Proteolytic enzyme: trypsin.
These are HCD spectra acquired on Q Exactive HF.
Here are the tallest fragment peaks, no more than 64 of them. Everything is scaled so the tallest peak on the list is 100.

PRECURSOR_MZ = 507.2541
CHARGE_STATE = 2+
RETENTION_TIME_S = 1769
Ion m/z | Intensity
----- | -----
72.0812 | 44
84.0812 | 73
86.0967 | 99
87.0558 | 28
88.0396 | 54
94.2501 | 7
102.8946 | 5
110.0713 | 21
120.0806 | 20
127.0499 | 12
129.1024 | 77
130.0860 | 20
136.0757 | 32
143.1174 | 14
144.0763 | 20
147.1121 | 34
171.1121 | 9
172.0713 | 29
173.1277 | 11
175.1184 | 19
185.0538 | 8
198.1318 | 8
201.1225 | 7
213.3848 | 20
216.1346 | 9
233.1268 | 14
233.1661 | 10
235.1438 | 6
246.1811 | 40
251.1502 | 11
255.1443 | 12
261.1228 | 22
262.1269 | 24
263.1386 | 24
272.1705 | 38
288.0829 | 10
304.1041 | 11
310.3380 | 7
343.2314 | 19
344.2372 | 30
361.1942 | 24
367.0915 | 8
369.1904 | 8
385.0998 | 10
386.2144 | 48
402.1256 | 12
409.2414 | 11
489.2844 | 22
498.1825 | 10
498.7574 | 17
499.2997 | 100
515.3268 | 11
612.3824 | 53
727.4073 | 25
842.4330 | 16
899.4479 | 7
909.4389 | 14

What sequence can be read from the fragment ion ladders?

The neutral mass is 1012.494 Da for the 2+ precursor at m/z 507.2541.

Starting from water plus a proton (19.018), the y series reads from the C-terminus:
y1 175.1184: +156.1006 = R
y2 272.1705: +97.0521 = P
y3 386.2144: +114.0439 = N
y4 499.2997: +113.0853 = L/I
y5 612.3824: +113.0827 = L/I
y6 727.4073: +115.0249 = D
y7 842.4330: +115.0257 = maybe D
y8 899.4479: +57.0149 = G
Step from the final y ion to the whole peptide (MH+): 114.05 = N

Starting from a proton (1.007), the b series reads from the N-terminus:
b2 172.0713: +171.0640 = a mass that would fit G + N
b4 402.1256: +230.0543 = maybe D + D

Together the steps give NG[115.0257 Da]DLLNPR, with each open stretch written as its mass. Each L may be isoleucine.

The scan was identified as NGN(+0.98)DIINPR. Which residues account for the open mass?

115.0257: N(+0.98), 115.027 by calculation
Whole peptide: calculated 1012.494 Da, measured 1012.494.

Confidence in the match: 0.99
Peak annotations: immonium L/I (86.0967) | a1 (87.0558) | immonium D (88.0396) | a2 (144.0763) | b2 (172.0713) | y1 (175.1184) | y2-NH3 (255.1443) | y2 (272.1705) | internal GN(+0.98)D (288.0829) | y3-NH3 (369.1904) | b4-NH3 (385.0998) | y3 (386.2144) | b4 (402.1256) | b5-NH3 (498.1825) | y4 (499.2997) | y5 (612.3824) | y6 (727.4073) | y7 (842.4330) | y8 (899.4479)